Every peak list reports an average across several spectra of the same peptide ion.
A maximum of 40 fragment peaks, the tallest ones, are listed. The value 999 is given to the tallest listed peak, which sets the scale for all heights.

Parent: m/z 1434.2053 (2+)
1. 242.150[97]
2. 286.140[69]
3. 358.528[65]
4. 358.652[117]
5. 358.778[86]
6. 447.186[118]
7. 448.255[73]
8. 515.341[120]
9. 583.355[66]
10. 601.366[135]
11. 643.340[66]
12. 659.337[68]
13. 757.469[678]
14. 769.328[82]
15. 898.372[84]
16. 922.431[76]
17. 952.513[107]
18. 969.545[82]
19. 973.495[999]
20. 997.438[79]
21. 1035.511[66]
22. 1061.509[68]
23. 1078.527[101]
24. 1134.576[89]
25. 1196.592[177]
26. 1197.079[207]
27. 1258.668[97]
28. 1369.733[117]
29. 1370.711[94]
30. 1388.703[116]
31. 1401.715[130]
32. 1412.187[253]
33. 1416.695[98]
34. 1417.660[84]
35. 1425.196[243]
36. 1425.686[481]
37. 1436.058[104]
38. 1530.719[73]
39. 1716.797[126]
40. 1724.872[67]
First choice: GLAYAPYADLVWC[Carbamidomethyl]ETSTPDLELARR
Assignment confidence: probable, 90%
Chemical formula: C128H195N33O40S | Monoisotopic mass: 2866.3960 Da | Share of listed intensity explained: 66% | Cleavages seen: 9 of 24 | From protein: Isocitrate lyase (aceA, P0A9G6) | Taxon: Escherichia coli
Matched peaks: 973.50 y16^2+ | 757.47 y6 | 1425.69 precursor-17^2+ | 1425.20 precursor-18^2+ | 1197.08 y20^2+ 13C | 1196.59 y20^2+ | 1716.80 y14-17 | 515.34 y4 | 447.19 internal PYAD | 952.51 y8-17 | 1258.67 y11 | 242.15 b3 | 1134.58 b11 | 969.55 y8 | 922.43 b9 | 1530.72 y13-17 | 286.14 internal STP | 659.34 internal PYADLV | 1035.51 b10

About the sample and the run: Source species: Escherichia coli. Fragmentation technique: HCD.